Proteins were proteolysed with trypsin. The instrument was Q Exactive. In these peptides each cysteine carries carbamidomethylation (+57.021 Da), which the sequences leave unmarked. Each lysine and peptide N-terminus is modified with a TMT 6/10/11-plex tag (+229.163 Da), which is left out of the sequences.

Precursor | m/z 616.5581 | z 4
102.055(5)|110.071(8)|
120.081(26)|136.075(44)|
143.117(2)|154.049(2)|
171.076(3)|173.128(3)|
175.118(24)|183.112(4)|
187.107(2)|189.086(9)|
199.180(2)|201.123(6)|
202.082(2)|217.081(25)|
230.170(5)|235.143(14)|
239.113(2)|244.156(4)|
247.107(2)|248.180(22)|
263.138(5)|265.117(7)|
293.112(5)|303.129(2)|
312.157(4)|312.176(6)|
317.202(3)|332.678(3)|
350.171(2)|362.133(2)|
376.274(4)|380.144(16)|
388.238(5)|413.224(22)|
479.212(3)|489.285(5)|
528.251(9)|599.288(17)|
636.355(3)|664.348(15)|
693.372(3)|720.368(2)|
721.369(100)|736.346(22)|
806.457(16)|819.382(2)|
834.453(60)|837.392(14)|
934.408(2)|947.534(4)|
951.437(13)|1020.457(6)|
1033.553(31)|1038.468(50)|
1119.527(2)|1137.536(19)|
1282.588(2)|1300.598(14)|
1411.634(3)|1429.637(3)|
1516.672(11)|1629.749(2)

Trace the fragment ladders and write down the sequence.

Precursor neutral mass is 2462.203 Da (m/z 616.5581, charge state 4+).

Start at 19.018 (water plus a proton) and follow the y series from the C-terminus:
y1 175.118: +156.100 = R
y2 312.176: +137.058 = H
y3 413.224: +101.048 = T
y4 528.251: +115.027 = D
y5 599.288: +71.037 = A
y6 736.346: +137.058 = H
y7 837.392: +101.046 = T
y8 951.437: +114.045 = N
y9 1038.468: +87.031 = S
y10 1137.536: +99.068 = V
y11 1300.598: +163.062 = Y
y12 1429.637: +129.039 = E
y13 1516.672: +87.035 = S
y14 1629.749: +113.077 = L/I
Mass difference, last y ion to MH+: 833.46 = a stretch of undetermined residues

Stepping through the b ions from the N-terminus, beginning from a proton (1.007):
b1 317.202: +316.195 = S with the terminal +229.16
b2 388.238: +71.036 = A
b4 664.348: +276.110 = a gap that fits E + F (order open)
b5 721.369: +57.021 = G
b6 834.453: +113.084 = L/I
b7 947.534: +113.081 = L/I

From these steps alone: SA[276.110]GLLSEYVSNTHADTHR. L is written for L/I.

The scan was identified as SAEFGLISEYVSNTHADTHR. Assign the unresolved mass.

276.110 = EF (calculated 276.111)
Total: 2462.203 Da calculated, 2462.203 Da from the precursor.

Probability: 99%
Labelled peaks: 102.055: immonium E; 110.071: immonium H; 120.081: immonium F; 136.075: immonium Y; 173.128: int(IS-CO); 175.118: y1; 183.112: int(IS-H2O); 187.107: int(VS); 189.086: int(SE-CO); 201.123: int(IS); 202.082: int(SN); 217.081: int(SE); 230.170: tag ion; 235.143: int(YV-CO); 239.113: int(TH); 263.138: int(YV); 265.117: int(EY-CO); 293.112: int(EY); 303.129: int(SNT); 312.176: y2; 317.202: b1; 350.171: int(YVS); 362.133: int(SEY-H2O); 380.144: int(SEY); 388.238: b2; 413.224: y3; 479.212: int(SEYV); 489.285: a3; 528.251: y4; 599.288: y5; 636.355: a4; 664.348: b4; 693.372: a5; 721.369: b5; 736.346: y6; 806.457: a6; 819.382: y7-H2O; 834.453: b6; 837.392: y7; 934.408: y8-NH3; 947.534: b7; 951.437: y8; 1020.457: y9-H2O; 1038.468: y9; 1119.527: y10-H2O; 1137.536: y10; 1282.588: y11-H2O; 1300.598: y11; 1411.634: y12-H2O; 1429.637: y12; 1516.672: y13; 1629.749: y14